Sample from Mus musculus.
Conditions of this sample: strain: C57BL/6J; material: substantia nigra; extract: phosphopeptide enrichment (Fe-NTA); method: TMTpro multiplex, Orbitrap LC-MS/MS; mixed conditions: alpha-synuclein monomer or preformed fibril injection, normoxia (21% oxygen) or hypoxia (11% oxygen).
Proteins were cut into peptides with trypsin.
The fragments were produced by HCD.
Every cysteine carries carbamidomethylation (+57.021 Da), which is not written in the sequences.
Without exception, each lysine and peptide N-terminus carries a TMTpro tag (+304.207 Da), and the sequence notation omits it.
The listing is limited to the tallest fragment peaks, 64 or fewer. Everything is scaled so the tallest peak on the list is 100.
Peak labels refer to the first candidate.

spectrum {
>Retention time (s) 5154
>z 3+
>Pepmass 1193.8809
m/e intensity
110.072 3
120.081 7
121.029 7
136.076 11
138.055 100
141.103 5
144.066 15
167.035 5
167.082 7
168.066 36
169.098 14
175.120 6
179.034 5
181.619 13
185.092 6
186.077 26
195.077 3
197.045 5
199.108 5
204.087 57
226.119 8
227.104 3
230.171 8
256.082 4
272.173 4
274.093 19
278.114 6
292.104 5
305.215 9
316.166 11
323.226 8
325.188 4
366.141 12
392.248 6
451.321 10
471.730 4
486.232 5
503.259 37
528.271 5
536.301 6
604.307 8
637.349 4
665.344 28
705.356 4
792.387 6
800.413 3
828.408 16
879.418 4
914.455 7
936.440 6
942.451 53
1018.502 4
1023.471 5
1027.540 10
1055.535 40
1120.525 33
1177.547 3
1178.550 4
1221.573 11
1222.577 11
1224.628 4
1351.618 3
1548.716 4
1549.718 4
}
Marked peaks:
175.120	y1+
503.259	y5+
604.307	y6+
705.356	y7+
792.387	y8+
879.418	y9+
936.440	y10+
1023.471	y11+
1120.525	y12+
1221.573	y13+
1548.716	y16+
392.248	b1+
536.301	b3+
665.344	b4+
828.408	b5+
942.451	b6+
1055.535	b7+
486.232	y5-NH3+
637.349	a4+
800.413	a5+
914.455	a6+
1027.540	a7+
316.166	int PAF
325.188	int NLP
120.081	immonium F
136.076	immonium Y
305.215	intact tag
1222.577	y13+ M+1
1549.718	y16+ M+1
Shortlist:
- SGSEYNLPAFMSLYS[Phospho]PTETPSGSSTTPSSGR, probability 75%
- SGSEYNLPAFMS[Phospho]LYSPTETPSGSSTTPSSGR, probability 20%
Source protein: Protein bassoon (Bsn, O88737); Location: 1159-1189; Species: Mus musculus; Observed mass: 3578.621 Da